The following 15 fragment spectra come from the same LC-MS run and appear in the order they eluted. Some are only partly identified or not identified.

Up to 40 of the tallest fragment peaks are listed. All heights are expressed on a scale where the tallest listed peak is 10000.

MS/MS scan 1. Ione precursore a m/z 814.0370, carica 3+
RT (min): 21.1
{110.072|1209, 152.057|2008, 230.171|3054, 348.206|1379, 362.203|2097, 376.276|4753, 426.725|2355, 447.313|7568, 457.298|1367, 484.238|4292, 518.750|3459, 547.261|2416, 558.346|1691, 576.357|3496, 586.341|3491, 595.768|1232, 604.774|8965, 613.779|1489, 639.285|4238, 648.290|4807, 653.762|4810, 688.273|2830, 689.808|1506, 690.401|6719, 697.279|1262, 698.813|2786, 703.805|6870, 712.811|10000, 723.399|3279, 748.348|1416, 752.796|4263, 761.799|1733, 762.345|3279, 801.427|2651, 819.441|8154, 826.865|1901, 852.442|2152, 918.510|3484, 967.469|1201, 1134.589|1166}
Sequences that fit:
  [+229.1629]-VQEHEDS[+79.9663]GDSEVENEAK[+229.1629] (99%)
Fragment annotation:
  376.276 y(1)
  447.313 y(2)
  576.357 y(3)
  690.401 y(4)
  819.441 y(5)
  918.510 y(6)
  1134.589 y(8)
  457.298 b(2)
  586.341 b(3)
  723.399 b(4)
  362.203 b(4) 2+
  852.442 b(5)
  426.725 b(5) 2+
  967.469 b(6)
  484.238 b(6) 2+
  653.762 b(9) 2+
  697.279 b(10) 2+
  761.799 b(11) 2+
  801.427 y(5)-H2O
  518.750 b(7)-H3PO4 2+
  547.261 b(8)-H3PO4 2+
  604.774 b(9)-H3PO4 2+
  648.290 b(10)-H3PO4 2+
  688.273 b(10)-H2O 2+
  712.811 b(11)-H3PO4 2+
  752.796 b(11)-H2O 2+
  762.345 b(12)-H3PO4 2+
  826.865 b(13)-H3PO4 2+
  558.346 a(3)
  110.072 imm. H
  230.171 cleaved tag

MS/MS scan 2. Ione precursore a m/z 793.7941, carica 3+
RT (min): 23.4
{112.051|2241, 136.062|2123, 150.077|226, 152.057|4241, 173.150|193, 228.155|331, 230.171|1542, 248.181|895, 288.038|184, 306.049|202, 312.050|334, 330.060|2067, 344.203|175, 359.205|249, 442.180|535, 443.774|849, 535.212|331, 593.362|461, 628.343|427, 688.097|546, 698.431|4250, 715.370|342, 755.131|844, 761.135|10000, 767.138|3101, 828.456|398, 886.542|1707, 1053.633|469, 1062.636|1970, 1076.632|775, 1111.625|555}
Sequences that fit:
  [+229.1629]-K[+229.1629]TES[+79.9663]PIK[+229.1629]LSPATPSR (85%)
  another sequence or form (15%)
Fragment annotation:
  359.205 y(3)
  628.343 y(6)
  715.370 y(7)
  828.456 y(8)
  593.362 y(9) 2+
  698.431 y(11) 2+
  886.542 b(4)-H3PO4
  443.774 b(4)-H3PO4 2+
  761.135 precursor-H3PO4 3+
  230.171 cleaved tag

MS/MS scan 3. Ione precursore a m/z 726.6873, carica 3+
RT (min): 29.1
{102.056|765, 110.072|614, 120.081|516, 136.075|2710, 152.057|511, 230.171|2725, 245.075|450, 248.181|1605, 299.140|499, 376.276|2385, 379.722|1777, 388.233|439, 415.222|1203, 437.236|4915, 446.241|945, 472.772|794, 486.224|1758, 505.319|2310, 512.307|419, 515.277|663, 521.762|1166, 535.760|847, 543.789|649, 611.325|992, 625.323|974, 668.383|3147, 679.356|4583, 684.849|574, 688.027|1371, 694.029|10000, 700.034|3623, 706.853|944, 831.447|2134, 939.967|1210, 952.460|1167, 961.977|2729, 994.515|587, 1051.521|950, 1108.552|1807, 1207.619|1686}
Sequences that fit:
  [+229.1629]-TTRTS[+79.9663]DVGGYYYEK[+229.1629] (45%)
  [+229.1629]-T[+79.9663]TRTSDVGGYYYEK[+229.1629] (30%)
  [+229.1629]-TT[+79.9663]RTSDVGGYYYEK[+229.1629] (10%)
  [+229.1629]-TTRT[+79.9663]SDVGGYYYEK[+229.1629] (10%)
Positional isomers that this scan does not fully resolve.
Fragment annotation, taking the likeliest candidate:
  376.276 y(1)
  505.319 y(2)
  668.383 y(3)
  831.447 y(4)
  994.515 y(5)
  1051.521 y(6)
  1108.552 y(7)
  1207.619 y(8)
  486.224 b(6) 2+
  535.760 b(7) 2+
  379.722 b(5)-H3PO4 2+
  437.236 b(6)-H3PO4 2+
  515.277 b(8)-H3PO4 2+
  543.789 b(9)-H3PO4 2+
  625.323 b(10)-H3PO4 2+
  706.853 b(11)-H3PO4 2+
  694.029 precursor-H3PO4 3+
  102.056 imm. E
  136.075 imm. Y
  230.171 cleaved tag

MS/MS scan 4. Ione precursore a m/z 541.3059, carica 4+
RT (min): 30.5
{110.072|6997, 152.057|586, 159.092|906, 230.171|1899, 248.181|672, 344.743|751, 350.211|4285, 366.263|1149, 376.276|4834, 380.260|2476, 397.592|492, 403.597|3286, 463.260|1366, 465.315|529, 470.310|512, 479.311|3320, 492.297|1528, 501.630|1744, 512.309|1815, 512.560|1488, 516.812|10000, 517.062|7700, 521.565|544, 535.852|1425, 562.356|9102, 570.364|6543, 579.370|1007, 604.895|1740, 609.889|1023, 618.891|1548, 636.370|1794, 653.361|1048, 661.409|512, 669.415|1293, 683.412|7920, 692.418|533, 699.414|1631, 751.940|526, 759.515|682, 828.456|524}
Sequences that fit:
  [+229.1629]-K[+229.1629]TAPTLS[+79.9663]PEHWK[+229.1629] (99%)
Fragment annotation:
  376.276 y(1)
  562.356 y(2)
  699.414 y(3)
  350.211 y(3) 2+
  828.456 y(4)
  463.260 y(5) 2+
  344.743 b(2) 2+
  759.515 b(3)
  380.260 b(3) 2+
  479.311 b(5) 2+
  535.852 b(6) 2+
  653.361 y(9)-H3PO4 2+
  470.310 b(5)-H2O 2+
  570.364 b(7)-H3PO4 2+
  618.891 b(8)-H3PO4 2+
  683.412 b(9)-H3PO4 2+
  751.940 b(10)-H3PO4 2+
  516.812 precursor-H3PO4 4+
  110.072 imm. H
  159.092 imm. W
  230.171 cleaved tag
  517.062 precursor-H3PO4 4+ iso1

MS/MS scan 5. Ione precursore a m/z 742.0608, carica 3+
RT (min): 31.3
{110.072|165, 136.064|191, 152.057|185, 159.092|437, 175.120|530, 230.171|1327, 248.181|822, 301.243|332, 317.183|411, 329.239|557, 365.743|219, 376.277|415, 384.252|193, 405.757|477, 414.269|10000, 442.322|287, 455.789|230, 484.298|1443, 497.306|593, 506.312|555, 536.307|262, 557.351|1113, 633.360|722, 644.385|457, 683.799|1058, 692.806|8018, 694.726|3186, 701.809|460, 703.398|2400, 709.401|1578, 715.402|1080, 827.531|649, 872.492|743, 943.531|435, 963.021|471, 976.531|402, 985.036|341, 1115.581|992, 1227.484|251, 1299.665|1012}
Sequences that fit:
  [+229.1629]-VLDSVEAGDTT[+79.9663]PPTK[+229.1629]R (98%)
Fragment annotation:
  175.120 y(1)
  365.743 y(4) 2+
  827.531 y(5)
  414.269 y(5) 2+
  329.239 b(1)
  442.322 b(2)
  557.351 b(3)
  644.385 b(4)
  872.492 b(6)
  943.531 b(7)
  1115.581 b(9)
  405.757 y(5)-NH3 2+
  455.789 y(6)-H3PO4 2+
  506.312 y(7)-H3PO4 2+
  1299.665 b(11)-H3PO4
  301.243 a(1)
  709.401 precursor-H3PO4 3+
  230.171 cleaved tag

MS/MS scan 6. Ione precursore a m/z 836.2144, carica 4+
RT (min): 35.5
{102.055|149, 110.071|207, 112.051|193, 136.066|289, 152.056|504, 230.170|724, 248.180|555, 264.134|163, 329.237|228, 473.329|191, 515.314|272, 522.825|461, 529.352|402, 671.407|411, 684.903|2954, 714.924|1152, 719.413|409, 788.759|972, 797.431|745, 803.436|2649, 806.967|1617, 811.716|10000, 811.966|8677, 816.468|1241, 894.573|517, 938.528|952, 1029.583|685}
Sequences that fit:
  [+229.1629]-VSPSK[+229.1629]SPSLSPSPPS[+79.9663]PLEK[+229.1629]TPLGER (90%)
Fragment annotation:
  515.314 y(7) 2+
  684.903 y(10) 2+
  329.237 b(1)
  522.825 b(6) 2+
  671.407 b(9) 2+
  714.924 b(10) 2+
  806.967 b(12) 2+
  719.413 y(11)-H3PO4 2+
  816.468 y(13)-H3PO4 2+
  938.528 b(15)-H3PO4 2+
  811.716 precursor-H3PO4 4+
  102.055 imm. E
  230.170 cleaved tag
  811.966 precursor-H3PO4 4+ iso1

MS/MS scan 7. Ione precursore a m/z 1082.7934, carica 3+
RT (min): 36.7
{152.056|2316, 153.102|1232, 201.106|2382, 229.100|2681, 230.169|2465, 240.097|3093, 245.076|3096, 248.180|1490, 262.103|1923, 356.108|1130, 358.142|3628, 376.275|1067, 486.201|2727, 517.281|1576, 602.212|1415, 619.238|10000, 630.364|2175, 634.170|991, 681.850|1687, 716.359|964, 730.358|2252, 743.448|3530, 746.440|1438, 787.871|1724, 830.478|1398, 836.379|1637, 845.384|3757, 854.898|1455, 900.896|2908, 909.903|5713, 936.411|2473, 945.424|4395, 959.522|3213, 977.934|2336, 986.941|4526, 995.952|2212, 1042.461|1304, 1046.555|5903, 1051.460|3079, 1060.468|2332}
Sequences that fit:
  [+229.1629]-TGEILSESSM[+15.9949]ENDDEATEVTDEPMEQD (90%)
Fragment annotation:
  262.103 y(2)
  619.238 y(5)
  517.281 b(3)
  630.364 b(4)
  743.448 b(5)
  830.478 b(6)
  959.522 b(7)
  1046.555 b(8)
  245.076 y(2)-NH3
  602.212 y(5)-NH3
  358.142 internal EPM
  486.201 internal PMEQ
  230.169 cleaved tag

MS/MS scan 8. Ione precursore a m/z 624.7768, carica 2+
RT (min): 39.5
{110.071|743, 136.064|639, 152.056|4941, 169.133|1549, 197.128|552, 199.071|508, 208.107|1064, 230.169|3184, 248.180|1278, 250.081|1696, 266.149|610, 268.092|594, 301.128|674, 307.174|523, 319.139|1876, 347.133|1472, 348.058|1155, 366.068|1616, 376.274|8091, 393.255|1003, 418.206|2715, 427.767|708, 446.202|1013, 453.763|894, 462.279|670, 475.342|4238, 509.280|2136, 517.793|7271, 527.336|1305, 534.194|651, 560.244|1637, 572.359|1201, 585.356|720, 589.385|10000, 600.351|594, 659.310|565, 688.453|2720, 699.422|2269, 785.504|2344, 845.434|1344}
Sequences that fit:
  [+42.0106]-SS[+79.9663]S[+79.9663]PVNVK[+229.1629] (60%)
  [+42.0106]-S[+79.9663]SS[+79.9663]PVNVK[+229.1629] (40%)
Positional isomers that this scan does not fully resolve.
Fragment annotation, taking the likeliest candidate:
  376.274 y(1)
  475.342 y(2)
  589.385 y(3)
  688.453 y(4)
  785.504 y(5)
  393.255 y(5) 2+
  572.359 y(3)-NH3
  427.767 y(6)-H3PO4 2+
  199.071 b(2)-H3PO4
  366.068 b(3)-H3PO4
  169.133 internal PV-CO
  197.128 internal PV
  230.169 cleaved tag

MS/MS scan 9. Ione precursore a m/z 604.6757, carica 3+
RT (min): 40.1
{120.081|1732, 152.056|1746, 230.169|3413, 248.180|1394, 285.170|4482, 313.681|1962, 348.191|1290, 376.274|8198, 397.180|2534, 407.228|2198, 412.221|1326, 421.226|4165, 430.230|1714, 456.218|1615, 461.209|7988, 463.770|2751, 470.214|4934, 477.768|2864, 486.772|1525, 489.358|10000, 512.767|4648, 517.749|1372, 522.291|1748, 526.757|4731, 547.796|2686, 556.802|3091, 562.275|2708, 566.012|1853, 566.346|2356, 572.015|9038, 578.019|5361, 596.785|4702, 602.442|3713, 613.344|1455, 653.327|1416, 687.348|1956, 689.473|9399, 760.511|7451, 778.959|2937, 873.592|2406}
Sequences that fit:
  [+229.1629]-RNS[+79.9663]GSQLASLLK[+229.1629] (99%)
Fragment annotation:
  376.274 y(1)
  489.358 y(2)
  602.442 y(3)
  689.473 y(4)
  760.511 y(5)
  873.592 y(6)
  470.214 b(6) 2+
  526.757 b(7) 2+
  562.275 b(8) 2+
  285.170 b(3)-H3PO4 2+
  313.681 b(4)-H3PO4 2+
  397.180 b(5)-H2O 2+
  421.226 b(6)-H3PO4 2+
  461.209 b(6)-H2O 2+
  477.768 b(7)-H3PO4 2+
  517.749 b(7)-H2O 2+
  556.802 b(9)-H3PO4 2+
  596.785 b(9)-H2O 2+
  613.344 b(10)-H3PO4 2+
  653.327 b(10)-H2O 2+
  572.015 precursor-H3PO4 3+
  230.169 cleaved tag

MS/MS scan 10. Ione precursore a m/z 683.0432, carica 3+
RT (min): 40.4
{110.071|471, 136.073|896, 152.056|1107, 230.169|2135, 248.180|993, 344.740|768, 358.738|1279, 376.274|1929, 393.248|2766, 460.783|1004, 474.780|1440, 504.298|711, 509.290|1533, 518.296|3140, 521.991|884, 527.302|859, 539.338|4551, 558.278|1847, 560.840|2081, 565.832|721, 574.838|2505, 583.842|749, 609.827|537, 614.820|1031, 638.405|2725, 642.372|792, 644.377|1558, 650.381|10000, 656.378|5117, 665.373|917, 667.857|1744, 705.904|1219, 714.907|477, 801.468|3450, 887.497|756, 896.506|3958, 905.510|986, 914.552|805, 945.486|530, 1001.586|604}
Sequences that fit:
  [+229.1629]-K[+229.1629]ES[+79.9663]YSIYVYK[+229.1629] (99%)
Fragment annotation:
  376.274 y(1)
  539.338 y(2)
  638.405 y(3)
  801.468 y(4)
  914.552 y(5)
  1001.586 y(6)
  358.738 b(2) 2+
  393.248 b(3)-H3PO4 2+
  474.780 b(4)-H3PO4 2+
  518.296 b(5)-H3PO4 2+
  558.278 b(5)-H2O 2+
  574.838 b(6)-H3PO4 2+
  614.820 b(6)-H2O 2+
  705.904 b(8)-H3PO4 2+
  650.381 precursor-H3PO4 3+
  136.073 imm. Y
  230.169 cleaved tag

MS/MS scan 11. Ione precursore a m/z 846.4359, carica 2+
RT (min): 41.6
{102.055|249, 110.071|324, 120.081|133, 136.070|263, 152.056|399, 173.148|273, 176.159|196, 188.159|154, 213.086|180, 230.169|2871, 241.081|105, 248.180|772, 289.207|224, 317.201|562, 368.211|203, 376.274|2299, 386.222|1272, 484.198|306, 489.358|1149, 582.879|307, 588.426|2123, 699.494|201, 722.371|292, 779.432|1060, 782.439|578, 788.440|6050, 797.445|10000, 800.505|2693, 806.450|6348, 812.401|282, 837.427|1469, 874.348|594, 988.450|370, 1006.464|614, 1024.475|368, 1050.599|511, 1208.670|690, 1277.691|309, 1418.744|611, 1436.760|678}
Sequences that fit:
  [+229.1629]-SS[+79.9663]GTSYPDVLK[+229.1629] (98%)
Fragment annotation:
  376.274 y(1)
  489.358 y(2)
  588.426 y(3)
  800.505 y(5)
  1050.599 y(7)
  1208.670 y(9)
  317.201 b(1)
  484.198 b(2)
  1277.691 y(10)-H3PO4
  386.222 b(2)-H3PO4
  874.348 b(6)-H2O
  1006.464 b(8)-H3PO4
  289.207 a(1)
  797.445 precursor-H3PO4 2+
  837.427 precursor-H2O 2+
  213.086 internal PD
  230.169 cleaved tag

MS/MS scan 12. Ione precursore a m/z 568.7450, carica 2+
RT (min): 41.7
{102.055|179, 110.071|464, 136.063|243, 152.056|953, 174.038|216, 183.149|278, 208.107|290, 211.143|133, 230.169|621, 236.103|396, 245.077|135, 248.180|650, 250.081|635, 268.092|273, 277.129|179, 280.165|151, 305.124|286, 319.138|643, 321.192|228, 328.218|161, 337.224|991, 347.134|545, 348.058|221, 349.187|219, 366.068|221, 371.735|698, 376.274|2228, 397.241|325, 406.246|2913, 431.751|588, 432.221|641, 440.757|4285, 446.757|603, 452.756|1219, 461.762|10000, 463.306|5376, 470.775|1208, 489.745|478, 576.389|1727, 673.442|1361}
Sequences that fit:
  [+42.0106]-SS[+79.9663]S[+79.9663]PLSK[+229.1629] (60%)
  [+42.0106]-S[+79.9663]SS[+79.9663]PLSK[+229.1629] (40%)
Positional isomers that this scan does not fully resolve.
Fragment annotation, taking the likeliest candidate:
  376.274 y(1)
  463.306 y(2)
  576.389 y(3)
  673.442 y(4)
  337.224 y(4) 2+
  328.218 y(4)-H2O 2+
  371.735 y(5)-H3PO4 2+
  366.068 b(3)-H3PO4
  102.055 a(1)
  230.169 cleaved tag

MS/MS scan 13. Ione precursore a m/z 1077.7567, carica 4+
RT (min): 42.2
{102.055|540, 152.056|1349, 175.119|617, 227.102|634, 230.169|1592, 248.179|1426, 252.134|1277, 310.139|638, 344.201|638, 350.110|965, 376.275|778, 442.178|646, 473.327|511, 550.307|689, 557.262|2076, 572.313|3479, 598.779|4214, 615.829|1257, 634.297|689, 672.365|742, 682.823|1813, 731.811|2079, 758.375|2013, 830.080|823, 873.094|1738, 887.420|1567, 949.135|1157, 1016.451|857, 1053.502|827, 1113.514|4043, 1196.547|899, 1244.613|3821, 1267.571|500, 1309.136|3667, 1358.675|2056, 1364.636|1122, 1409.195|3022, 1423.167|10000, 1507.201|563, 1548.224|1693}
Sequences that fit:
  [+229.1629]-RYVQPPEMIGPMRPEQFSDEVEPAT[+79.9663]PEEGEPATQR with an M+1 precursor (90%)
Fragment annotation:
  175.119 y(1)
  572.313 y(5)
  758.375 y(7)
  887.420 y(8)
  1016.451 y(9)
  1113.514 y(10)
  557.262 y(10) 2+
  731.811 y(13) 2+
  550.307 b(7) 2+
  615.829 b(8) 2+
  672.365 b(9) 2+
  1244.613 b(19) 2+
  830.080 b(19) 3+
  1309.136 b(20) 2+
  873.094 b(20) 3+
  1358.675 b(21) 2+
  949.135 b(22) 3+
  1196.547 y(11)-H3PO4
  598.779 y(11)-H3PO4 2+
  634.297 y(12)-H3PO4 2+
  1364.636 y(13)-H3PO4
  682.823 y(13)-H3PO4 2+
  227.102 internal PE
  350.110 internal PAT[+79.9663]
  102.055 imm. E
  230.169 cleaved tag

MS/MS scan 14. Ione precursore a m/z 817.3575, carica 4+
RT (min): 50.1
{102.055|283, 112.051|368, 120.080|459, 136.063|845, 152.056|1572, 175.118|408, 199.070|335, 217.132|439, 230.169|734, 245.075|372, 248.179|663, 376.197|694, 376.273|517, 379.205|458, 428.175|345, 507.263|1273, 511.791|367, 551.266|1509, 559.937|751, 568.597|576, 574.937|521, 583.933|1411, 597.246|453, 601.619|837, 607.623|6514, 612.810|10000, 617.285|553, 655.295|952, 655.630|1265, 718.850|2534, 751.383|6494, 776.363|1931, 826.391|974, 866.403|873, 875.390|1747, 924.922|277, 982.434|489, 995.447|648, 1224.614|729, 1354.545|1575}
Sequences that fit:
  [+229.1629]-STRPFSGFDPDDM[+15.9949]DVDEDEDPFGAFGR (90%)
Fragment annotation:
  175.118 y(1)
  379.205 y(3)
  507.263 y(5)
  751.383 y(7)
  376.197 y(7) 2+
  866.403 y(8)
  995.447 y(9)
  1354.545 y(12)
  1224.614 b(9)
  612.810 b(9) 2+
  718.850 b(11) 2+
  776.363 b(12) 2+
  245.075 internal DE
  102.055 imm. E
  120.080 imm. F
  230.169 cleaved tag

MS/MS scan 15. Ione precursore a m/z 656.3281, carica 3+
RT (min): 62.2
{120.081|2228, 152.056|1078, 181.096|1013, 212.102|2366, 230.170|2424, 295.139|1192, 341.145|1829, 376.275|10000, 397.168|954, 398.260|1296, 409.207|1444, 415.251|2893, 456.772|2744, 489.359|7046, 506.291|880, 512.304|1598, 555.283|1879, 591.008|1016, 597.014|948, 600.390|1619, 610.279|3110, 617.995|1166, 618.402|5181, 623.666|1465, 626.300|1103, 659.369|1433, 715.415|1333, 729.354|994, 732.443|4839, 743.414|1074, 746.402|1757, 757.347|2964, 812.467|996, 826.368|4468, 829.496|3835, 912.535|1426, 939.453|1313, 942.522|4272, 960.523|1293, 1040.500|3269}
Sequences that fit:
  [+229.1629]-S[+79.9663]VNFSLT[+79.9663]PNEIK[+229.1629] (90%)
  [+229.1629]-S[+79.9663]VNFS[+79.9663]LTPNEIK[+229.1629] (10%)
Positional isomers that this scan does not fully resolve.
Fragment annotation, taking the likeliest candidate:
  376.275 y(1)
  489.359 y(2)
  618.402 y(3)
  732.443 y(4)
  829.496 y(5)
  415.251 y(5) 2+
  397.168 b(1)
  610.279 b(3)
  757.347 b(4)
  600.390 y(3)-H2O
  715.415 y(4)-NH3
  812.467 y(5)-NH3
  912.535 y(6)-H3PO4
  456.772 y(6)-H3PO4 2+
  398.260 b(2)-H3PO4
  512.304 b(3)-H3PO4
  659.369 b(4)-H3PO4
  746.402 b(5)-H3PO4
  826.368 b(5)-H2O
  939.453 b(6)-H2O
  1040.500 b(7)-H3PO4
  729.354 a(4)
  623.666 precursor-H3PO4 3+
  212.102 internal PN
  341.145 internal PNE
  120.081 imm. F
  230.170 cleaved tag

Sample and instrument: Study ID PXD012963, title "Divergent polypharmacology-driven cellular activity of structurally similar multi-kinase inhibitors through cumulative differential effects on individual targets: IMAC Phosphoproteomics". This sample is of Homo sapiens origin. Sample conditions: strain: NCI-H1155; material: cells; health: lung cancer cell line; dose: 1 µM; time: 3 h; extract: IMAC phosphopeptide enrichment; tmt channels: DMSO vehicle, foretinib, cabozantinib (duplicates each). The peptides result from digestion with trypsin. Instrument = Q Exactive.